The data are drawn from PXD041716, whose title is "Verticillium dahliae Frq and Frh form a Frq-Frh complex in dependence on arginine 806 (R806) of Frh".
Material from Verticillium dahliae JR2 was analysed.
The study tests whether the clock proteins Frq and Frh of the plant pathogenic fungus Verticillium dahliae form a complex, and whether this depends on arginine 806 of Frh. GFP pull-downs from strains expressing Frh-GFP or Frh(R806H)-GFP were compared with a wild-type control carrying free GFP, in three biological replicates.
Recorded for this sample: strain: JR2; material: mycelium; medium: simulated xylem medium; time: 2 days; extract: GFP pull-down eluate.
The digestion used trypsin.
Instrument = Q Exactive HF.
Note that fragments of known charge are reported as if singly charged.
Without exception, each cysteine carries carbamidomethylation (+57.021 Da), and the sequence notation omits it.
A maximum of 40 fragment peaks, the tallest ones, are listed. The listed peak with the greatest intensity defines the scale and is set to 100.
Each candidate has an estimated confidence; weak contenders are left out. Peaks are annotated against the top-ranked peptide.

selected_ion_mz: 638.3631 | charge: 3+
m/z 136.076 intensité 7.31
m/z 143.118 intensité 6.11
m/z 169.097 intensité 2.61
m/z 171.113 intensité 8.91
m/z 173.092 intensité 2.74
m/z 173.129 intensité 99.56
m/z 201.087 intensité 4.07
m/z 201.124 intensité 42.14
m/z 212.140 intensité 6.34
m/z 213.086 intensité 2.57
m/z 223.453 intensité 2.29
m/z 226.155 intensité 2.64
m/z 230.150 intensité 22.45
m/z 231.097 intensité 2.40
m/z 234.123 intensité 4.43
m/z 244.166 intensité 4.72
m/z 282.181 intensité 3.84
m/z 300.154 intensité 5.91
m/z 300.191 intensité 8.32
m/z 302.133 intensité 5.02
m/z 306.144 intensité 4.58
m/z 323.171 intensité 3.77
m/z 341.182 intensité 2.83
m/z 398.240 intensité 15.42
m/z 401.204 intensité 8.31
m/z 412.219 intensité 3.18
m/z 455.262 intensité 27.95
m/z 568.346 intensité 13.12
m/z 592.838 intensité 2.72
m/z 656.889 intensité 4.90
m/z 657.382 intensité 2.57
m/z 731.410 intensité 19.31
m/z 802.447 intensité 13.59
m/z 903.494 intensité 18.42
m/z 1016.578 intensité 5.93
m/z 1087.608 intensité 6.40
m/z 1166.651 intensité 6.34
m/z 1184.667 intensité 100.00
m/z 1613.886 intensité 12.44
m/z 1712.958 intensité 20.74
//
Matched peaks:
y(2) 244.166
y(4) 398.240
y(5) 455.262
y(6) 568.346
y(7) 731.410
y(8) 802.447
y(9) 903.494
y(10) 1016.578
y(11) 1087.608
y(12) 1184.667
y(12)^2 592.838
y(13)^2 656.889
y(16) 1613.886
y(17) 1712.958
b(2) 201.124
b(3) 300.191
y(2)-H2O 226.155
y(12)-H2O 1166.651
b(3)-H2O 282.181
a(2) 173.129
internal VA-CO 143.118
internal PA 169.097
internal VA 171.113
internal TA 173.092
internal AE 201.087
internal TK-H2O 212.140
internal ET-H2O 213.086
internal TK 230.150
internal ET 231.097
internal VAE 300.154
internal AET 302.133
internal VAET 401.204
immonium Y 136.076
Proposed peptide: TVVAETKPALTAYLGPGPK
Conf.: 99%
Modifications: none; Mass error: +0.3 ppm; Share of listed intensity explained: 96%; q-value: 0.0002; Protein: Phosphatidylethanolamine-binding protein (BJF96_g6221, A0A2J8FCZ7); Residues: 115-133; Protein's organism: Verticillium dahliae; Observed mass: 1912.067 Da; Order taken from the database: T1-V2, A4-T6, P16-G17, P18-K19